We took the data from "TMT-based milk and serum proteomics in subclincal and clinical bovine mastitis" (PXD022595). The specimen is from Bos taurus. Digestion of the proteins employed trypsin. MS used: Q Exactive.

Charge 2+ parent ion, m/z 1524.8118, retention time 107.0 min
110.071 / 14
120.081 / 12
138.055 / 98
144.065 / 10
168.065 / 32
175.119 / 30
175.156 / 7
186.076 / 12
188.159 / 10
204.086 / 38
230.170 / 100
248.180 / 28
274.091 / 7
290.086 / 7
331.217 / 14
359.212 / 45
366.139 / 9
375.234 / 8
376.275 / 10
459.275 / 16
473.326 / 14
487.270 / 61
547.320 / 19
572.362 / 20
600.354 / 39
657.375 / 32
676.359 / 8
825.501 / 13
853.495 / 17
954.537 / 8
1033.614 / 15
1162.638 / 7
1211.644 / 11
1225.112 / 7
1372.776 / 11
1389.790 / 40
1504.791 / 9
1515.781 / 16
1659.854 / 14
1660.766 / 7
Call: (+229.16)-EQLGPVTQEFWDNLEK(+229.16)ETASLR
Match confidence: confident, 99%
Other possibilities: none
Modified residues: a TMT 6/10/11-plex tag on the N-terminus and a TMT 6/10/11-plex tag on K16
Mass error: +4.0 ppm
Bonds covered: 13 of 21
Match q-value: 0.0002
Source protein: Apolipoprotein A-I (APOA1, P15497)
Residues the ladder does not order: P5-V6, Q8-E9, F10-D12, N13-E15, T18-A19, S20-L21
Ion assignments: 230.170 (intact tag) | 487.270 (b2) | 359.212 (b1) | 1389.790 (y10) | 600.354 (b3) | 657.375 (b4) | 175.119 (y1) | 572.362 (a3) | 547.320 (y5) | 853.495 (b6) | 459.275 (a2) | 1515.781 (parent-H2O^2) | 1033.614 (y7) | 331.217 (a1) | 825.501 (a6) | 120.081 (immonium F) | 1211.644 (b9) | 954.537 (b7) | 375.234 (y3) | 676.359 (y6)